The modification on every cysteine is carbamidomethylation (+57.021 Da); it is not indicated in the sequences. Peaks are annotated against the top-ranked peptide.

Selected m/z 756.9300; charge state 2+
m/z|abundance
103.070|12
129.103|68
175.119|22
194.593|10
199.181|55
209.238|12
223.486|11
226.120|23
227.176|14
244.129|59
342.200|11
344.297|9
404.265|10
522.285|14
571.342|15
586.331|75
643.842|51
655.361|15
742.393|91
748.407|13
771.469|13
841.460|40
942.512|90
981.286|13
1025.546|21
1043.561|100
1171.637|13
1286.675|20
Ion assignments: 175.119 y1 +R, 404.265 y3 +TK, 655.361 y5 +HN, 742.393 y6 +S, 841.460 y7 +V, 942.512 y8 +T, 1043.561 y9 +T, 522.285 y9 2+, 1171.637 y10 +K, 586.331 y10 2+, 1286.675 y11 +D, 643.842 y11 2+, 227.176 b2 +LL, 342.200 b3 +D, 571.342 b5 +KT, 771.469 b7 +TV, 1025.546 y9-H2O, 199.181 a2, 748.407 precursor-NH3 2+, 244.129 int DK
Ranking:
1) LLDKTTVSHNTKR | firm, 99%
PTMs: none
Chemical formula: C64H113N21O21
Calculated mass: 1511.8420 Da
Precursor error: +2.3 ppm
Bond coverage: 9 of 12
From protein: NADH-cytochrome b5 reductase 1 (CYB5R1, Q9UHQ9)
Protein positions: 51-63

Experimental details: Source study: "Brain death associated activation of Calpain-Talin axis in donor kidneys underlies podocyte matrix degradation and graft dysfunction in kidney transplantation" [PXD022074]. In terms of species, the sample is from Homo sapiens. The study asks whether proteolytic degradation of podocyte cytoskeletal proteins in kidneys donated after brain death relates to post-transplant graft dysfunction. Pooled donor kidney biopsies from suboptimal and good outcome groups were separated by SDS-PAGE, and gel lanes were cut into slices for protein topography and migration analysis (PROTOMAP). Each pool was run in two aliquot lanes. Conditions of this sample: run type: fraction series; material: kidney cortex biopsy, pooled; fraction: gel slice 17. Digestion enzyme: trypsin. Acquired on Q Exactive HF.